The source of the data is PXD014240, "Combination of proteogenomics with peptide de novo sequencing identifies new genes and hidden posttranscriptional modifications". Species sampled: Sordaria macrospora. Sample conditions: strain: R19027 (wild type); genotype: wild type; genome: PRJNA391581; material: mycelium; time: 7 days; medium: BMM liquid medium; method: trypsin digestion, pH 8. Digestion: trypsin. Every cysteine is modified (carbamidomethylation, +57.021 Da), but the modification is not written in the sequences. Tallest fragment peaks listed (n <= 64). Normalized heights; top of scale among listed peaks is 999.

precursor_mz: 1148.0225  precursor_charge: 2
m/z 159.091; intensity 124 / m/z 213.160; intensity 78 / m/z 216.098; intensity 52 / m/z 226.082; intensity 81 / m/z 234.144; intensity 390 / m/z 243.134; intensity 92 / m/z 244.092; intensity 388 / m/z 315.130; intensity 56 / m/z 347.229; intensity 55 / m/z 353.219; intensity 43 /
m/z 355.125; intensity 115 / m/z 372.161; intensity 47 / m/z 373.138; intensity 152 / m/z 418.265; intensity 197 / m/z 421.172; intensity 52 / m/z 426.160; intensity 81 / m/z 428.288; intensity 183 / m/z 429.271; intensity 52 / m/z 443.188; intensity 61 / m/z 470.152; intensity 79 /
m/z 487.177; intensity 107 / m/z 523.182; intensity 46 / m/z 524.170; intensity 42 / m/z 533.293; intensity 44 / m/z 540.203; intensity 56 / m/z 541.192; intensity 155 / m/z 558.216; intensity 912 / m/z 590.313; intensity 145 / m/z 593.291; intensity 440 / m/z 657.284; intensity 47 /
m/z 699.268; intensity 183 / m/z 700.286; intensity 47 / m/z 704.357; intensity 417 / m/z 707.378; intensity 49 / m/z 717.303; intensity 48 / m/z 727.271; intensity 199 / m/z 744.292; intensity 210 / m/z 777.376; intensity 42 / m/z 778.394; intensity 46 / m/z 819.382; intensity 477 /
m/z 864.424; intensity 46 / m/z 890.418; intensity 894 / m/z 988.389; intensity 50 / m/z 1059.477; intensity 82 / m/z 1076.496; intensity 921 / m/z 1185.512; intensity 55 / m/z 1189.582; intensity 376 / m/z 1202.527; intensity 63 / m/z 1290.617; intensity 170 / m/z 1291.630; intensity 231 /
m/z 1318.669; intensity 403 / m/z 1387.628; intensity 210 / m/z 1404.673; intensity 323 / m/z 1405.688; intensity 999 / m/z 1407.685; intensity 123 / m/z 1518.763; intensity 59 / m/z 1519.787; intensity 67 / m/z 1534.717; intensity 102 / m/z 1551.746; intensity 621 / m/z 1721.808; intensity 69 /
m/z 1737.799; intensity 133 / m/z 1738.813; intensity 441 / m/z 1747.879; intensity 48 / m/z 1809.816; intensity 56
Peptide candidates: {"DQENAWFNTLWADNGDAISK": "very high, 99%"}
Molecular formula: C101H143N27O35 | Explained intensity: 62% | Cleavages seen: 16 of 19 | From protein: Uncharacterized protein (SMACR_04020, A0A8S8ZQE1) | Protein's organism: Sordaria macrospora | Order not shown by the fragments: D1-Q2, N8-T9, S19-K20
Peak labels: W immonium = 159.091, a2+ = 216.098, b2-H2O+ = 226.082, y2+ = 234.144, b2+ = 244.092, internal-ENA = 315.130, y3+ = 347.229, b3-H2O+ = 355.125, b3+ = 373.138, y4+ = 418.265, internal-QENA = 443.188, b4-NH3+ = 470.152, b4+ = 487.177, y5+ = 533.293, b5-H2O+ = 540.203, b5-NH3+ = 541.192, b5+ = 558.216, y6+ = 590.313, y7+ = 704.357, b6-NH3+ = 727.271, b6+ = 744.292, y8+ = 819.382, y9+ = 890.418, y10-NH3+ = 1059.477, y10+ = 1076.496, y11+ = 1189.582, y13+ = 1404.673, y14-NH3+ = 1534.717, y14+ = 1551.746